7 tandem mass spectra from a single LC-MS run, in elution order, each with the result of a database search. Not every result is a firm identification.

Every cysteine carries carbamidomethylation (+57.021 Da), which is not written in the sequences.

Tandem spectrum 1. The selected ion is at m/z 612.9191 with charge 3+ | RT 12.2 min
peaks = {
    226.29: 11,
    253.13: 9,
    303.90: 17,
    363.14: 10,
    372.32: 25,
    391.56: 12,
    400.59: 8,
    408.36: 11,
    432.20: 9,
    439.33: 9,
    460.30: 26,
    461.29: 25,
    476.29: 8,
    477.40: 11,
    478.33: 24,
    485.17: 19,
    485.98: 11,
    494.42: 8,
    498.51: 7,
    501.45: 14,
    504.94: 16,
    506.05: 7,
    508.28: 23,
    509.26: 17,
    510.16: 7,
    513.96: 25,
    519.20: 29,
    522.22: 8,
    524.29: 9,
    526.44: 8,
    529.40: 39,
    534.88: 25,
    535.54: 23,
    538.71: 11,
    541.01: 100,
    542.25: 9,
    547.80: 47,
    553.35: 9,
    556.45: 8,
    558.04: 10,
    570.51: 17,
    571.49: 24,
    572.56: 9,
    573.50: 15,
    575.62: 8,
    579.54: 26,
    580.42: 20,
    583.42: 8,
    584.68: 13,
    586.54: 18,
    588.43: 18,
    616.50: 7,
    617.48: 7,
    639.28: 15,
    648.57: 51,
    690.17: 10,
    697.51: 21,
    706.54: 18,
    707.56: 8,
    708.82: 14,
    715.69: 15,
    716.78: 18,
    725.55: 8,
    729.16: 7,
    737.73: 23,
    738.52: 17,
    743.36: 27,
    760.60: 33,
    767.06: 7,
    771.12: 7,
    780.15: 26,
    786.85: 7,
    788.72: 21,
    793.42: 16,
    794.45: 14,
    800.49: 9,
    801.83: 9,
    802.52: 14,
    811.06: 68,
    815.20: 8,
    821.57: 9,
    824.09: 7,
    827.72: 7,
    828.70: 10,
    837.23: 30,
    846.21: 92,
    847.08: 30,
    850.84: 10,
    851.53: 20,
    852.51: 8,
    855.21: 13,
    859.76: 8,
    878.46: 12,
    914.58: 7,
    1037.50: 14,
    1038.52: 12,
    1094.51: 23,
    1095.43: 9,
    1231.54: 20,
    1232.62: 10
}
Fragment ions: -
Interpretation: unidentified
Neutral mass: 1835.735 Da

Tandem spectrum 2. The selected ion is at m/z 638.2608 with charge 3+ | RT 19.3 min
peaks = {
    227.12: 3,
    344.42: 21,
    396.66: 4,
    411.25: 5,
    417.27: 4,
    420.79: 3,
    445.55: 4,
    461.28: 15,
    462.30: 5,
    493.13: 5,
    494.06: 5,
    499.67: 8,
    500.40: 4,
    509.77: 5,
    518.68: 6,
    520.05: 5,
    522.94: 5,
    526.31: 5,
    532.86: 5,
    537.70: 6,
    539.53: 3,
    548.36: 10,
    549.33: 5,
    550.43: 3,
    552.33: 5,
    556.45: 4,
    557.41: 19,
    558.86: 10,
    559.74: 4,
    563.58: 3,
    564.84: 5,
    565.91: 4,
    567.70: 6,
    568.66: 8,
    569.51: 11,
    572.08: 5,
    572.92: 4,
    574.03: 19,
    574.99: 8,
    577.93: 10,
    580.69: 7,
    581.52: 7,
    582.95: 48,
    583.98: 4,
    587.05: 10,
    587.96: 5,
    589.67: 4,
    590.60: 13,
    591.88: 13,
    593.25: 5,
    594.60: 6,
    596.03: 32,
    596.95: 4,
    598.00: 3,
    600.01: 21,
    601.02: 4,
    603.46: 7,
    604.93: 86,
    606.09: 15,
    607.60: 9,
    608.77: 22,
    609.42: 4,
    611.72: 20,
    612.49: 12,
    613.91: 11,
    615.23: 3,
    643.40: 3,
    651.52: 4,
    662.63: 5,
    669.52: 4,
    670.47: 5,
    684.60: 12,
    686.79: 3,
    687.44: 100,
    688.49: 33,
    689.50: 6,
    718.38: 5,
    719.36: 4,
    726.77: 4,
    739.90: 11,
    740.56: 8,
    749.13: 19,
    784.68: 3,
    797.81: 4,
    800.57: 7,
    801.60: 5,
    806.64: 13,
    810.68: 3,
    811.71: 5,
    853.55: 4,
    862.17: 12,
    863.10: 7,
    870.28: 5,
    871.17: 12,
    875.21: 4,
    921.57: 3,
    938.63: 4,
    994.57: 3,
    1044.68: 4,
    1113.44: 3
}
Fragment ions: 687.44 (y6), 604.93 (b11-H2O 2+), 688.49 (y6 M+1), 344.42 (y6 2+), 557.41 (b10 2+), 749.13 (y13 2+), 461.28 (y4), 590.60 (y5), 806.64 (y14 2+), 871.17 (y15 2+), 684.60 (y12 2+), 862.17 (y15-H2O 2+), 613.91 (b11 2+), 739.90 (y13-H2O 2+), 548.36 (b10-H2O 2+), 800.57 (y7), 462.30 (y4 M+1), 417.27 (b4), 1113.44 (b10)
Interpretation: ATEDEGSEQKIPEATNR and a calcium ion in place of two protons (+37.947 Da), position not fixed by the fragments
Match confidence: 0.90
Alternative assignments: none
Neutral mass: 1911.761 Da

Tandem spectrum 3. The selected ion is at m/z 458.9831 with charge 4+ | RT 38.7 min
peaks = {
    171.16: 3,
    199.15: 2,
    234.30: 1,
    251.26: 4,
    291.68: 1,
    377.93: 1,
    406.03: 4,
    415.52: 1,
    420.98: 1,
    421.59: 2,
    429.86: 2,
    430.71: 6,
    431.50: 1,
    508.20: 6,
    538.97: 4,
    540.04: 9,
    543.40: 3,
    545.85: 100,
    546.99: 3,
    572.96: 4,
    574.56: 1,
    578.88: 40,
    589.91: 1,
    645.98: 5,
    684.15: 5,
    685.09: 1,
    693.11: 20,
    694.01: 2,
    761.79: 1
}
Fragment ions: -
Interpretation: none found
Neutral mass: 1831.903 Da

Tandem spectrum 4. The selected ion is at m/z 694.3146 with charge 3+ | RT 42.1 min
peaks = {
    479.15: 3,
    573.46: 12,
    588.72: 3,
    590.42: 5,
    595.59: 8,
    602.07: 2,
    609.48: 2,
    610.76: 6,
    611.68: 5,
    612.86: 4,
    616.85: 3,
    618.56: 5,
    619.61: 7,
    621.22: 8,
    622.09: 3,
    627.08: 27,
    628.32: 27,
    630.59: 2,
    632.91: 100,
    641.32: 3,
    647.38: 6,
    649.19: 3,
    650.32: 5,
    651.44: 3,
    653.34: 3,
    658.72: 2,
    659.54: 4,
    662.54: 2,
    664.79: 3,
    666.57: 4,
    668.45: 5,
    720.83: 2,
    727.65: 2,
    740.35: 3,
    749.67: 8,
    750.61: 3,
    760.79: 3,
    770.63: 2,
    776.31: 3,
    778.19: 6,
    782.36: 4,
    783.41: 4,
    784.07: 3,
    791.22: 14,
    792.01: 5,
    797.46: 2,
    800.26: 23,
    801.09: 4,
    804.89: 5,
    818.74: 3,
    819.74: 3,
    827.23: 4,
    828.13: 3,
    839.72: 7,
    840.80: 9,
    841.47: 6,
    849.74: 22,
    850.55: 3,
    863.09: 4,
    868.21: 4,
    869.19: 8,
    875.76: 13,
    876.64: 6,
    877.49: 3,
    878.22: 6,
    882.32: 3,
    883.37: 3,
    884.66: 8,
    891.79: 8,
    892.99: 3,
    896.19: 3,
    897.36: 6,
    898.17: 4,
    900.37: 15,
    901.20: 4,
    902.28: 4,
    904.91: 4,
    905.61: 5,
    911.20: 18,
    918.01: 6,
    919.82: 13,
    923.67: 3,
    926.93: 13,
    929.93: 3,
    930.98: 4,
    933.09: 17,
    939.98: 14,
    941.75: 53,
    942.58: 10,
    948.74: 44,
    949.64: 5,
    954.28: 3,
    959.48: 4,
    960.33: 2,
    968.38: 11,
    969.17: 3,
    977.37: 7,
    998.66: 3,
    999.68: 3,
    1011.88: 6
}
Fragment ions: 941.75 (b9), 948.74 (y17 2+), 800.26 (y14 2+), 849.74 (y15 2+), 911.20 (b17 2+), 900.37 (y16 2+), 875.76 (b16 2+), 573.46 (y5), 968.38 (b18 2+), 942.58 (b9 M+1)
Interpretation: ANPTVTLFPPSSEELQANK plus a calcium ion in place of two protons (+37.947 Da), site not determined
Match confidence: 0.90
Alternative assignments: none
Neutral mass: 2079.922 Da

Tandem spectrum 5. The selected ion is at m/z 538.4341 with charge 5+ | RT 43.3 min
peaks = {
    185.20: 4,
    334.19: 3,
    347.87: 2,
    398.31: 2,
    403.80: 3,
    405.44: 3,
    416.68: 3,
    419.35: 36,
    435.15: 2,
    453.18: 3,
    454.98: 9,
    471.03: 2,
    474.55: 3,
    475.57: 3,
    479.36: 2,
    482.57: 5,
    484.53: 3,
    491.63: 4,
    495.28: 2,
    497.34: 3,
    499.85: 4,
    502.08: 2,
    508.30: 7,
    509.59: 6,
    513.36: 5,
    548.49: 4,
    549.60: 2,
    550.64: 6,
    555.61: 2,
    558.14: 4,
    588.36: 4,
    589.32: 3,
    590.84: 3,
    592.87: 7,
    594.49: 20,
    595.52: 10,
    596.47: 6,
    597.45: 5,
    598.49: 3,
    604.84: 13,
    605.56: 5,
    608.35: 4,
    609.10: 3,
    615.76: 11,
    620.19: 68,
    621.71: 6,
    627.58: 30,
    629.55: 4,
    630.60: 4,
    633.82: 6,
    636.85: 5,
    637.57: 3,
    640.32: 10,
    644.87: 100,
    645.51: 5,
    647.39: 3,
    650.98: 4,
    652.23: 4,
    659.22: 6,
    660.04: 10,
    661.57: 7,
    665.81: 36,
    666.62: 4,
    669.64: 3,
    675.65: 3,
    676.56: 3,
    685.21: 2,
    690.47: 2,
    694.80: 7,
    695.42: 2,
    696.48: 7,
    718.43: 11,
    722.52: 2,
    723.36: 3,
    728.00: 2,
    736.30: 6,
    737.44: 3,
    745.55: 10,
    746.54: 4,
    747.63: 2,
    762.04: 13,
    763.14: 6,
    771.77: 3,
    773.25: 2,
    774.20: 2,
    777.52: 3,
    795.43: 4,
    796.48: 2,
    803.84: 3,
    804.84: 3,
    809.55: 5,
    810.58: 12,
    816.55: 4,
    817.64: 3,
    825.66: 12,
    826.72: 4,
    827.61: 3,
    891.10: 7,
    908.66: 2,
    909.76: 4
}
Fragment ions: 665.81 (y16 3+), 627.58 (y15 3+), 594.49 (y14 3+), 810.58 (b20 3+), 825.66 (y13 2+), 745.55 (y12 2+), 454.98 (b8 2+), 809.55 (b7), 908.66 (b8)
Interpretation: LVRPEVDVMCTAFHDNEETFLK plus a calcium ion in place of two protons (+37.947 Da), site not determined
Match confidence: 0.90
Alternative assignments: none
Neutral mass: 2687.134 Da

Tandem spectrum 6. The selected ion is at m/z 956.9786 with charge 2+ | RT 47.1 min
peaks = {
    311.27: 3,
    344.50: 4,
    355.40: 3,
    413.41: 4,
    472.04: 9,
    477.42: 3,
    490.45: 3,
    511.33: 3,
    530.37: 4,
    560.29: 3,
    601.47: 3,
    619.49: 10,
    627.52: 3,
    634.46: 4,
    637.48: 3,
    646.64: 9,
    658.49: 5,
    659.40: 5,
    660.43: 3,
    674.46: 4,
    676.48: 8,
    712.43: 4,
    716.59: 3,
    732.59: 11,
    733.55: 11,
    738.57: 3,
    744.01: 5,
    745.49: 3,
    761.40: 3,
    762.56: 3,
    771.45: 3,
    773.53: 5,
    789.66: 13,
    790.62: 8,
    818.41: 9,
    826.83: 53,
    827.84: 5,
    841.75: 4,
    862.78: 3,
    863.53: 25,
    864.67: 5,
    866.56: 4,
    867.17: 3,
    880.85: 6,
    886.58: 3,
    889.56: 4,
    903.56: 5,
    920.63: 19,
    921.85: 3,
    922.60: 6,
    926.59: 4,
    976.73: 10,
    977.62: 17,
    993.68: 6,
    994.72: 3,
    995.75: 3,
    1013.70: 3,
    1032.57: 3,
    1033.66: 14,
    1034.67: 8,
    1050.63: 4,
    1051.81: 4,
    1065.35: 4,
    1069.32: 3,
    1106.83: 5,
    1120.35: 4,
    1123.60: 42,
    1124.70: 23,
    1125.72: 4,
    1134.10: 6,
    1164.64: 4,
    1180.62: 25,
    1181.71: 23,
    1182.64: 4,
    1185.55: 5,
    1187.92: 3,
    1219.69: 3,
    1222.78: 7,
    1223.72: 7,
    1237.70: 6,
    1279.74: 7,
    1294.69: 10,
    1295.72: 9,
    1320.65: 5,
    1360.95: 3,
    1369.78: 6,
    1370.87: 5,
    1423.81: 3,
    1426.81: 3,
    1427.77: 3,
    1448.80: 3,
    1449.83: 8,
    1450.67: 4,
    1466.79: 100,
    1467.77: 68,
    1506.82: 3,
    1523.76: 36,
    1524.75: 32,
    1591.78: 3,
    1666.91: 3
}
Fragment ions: -
Interpretation: no peptide assigned
Neutral mass: 1911.943 Da

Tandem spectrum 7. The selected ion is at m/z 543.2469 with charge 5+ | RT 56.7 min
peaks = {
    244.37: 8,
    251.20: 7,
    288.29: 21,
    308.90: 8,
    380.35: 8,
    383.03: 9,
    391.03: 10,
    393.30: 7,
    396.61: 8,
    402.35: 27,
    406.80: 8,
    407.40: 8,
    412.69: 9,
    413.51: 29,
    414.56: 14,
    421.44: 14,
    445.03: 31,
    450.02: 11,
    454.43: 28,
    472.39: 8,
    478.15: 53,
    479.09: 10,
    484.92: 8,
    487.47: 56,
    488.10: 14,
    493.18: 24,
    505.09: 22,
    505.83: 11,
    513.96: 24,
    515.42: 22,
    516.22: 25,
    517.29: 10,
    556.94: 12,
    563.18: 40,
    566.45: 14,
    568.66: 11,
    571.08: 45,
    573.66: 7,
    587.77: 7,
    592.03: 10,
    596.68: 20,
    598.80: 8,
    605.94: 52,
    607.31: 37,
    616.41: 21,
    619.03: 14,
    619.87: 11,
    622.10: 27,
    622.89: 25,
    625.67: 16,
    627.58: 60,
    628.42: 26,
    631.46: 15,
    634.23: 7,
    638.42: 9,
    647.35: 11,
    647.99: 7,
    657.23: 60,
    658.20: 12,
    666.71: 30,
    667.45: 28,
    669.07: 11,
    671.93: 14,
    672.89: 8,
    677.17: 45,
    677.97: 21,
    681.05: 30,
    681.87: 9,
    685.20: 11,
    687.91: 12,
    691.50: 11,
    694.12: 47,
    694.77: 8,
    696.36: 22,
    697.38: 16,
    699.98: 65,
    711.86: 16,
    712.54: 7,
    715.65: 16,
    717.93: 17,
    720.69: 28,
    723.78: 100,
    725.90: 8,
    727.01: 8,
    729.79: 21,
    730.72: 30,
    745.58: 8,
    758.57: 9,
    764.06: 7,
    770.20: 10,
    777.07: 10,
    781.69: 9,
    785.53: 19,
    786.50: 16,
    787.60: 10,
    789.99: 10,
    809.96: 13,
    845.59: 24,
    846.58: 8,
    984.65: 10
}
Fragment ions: 723.78 (y18 3+), 699.98 (y17 3+), 627.58 (y10 2+), 605.94 (y15 3+), 677.17 (y11 2+), 571.08 (y9 2+), 681.05 (b11 2+), 730.72 (b12 2+), 513.96 (y8 2+ or y13 3+), 616.41 (b5), 288.29 (b2), 785.53 (y6), 631.46 (b10 2+), 984.65 (y16 2+), 770.20 (y13 2+), 308.90 (b5 2+), 484.92 (y12 3+), 587.77 (b9 2+), 393.30 (y6 2+)
Interpretation: RMPCAEDYLSVVLNQLCVLHEK and a potassium ion in place of a proton (+37.956 Da), position not fixed by the fragments
Match confidence: 0.90
Alternative assignments: none
Neutral mass: 2711.198 Da

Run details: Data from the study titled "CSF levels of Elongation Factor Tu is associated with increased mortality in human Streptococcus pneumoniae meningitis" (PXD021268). The sample derives from Homo sapiens. Cerebrospinal fluid from adults and adolescents with proven pneumococcal meningitis, sampled on hospital admission before antibiotics, was profiled by label-free quantitative proteomics for host and Streptococcus pneumoniae proteins. Protein levels were compared between patients who survived and those who died, and against published normal CSF proteomes. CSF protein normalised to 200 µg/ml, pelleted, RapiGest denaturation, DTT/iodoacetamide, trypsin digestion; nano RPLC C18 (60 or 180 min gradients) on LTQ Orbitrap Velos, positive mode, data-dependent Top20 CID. Sample details: material: cerebrospinal fluid; clinical group: pneumococcal meningitis; time: hospital admission, before antibiotics. Protein cleavage by trypsin. MS2 fragmentation method: CID. Fragment m/z values are accurate only to about 0.5.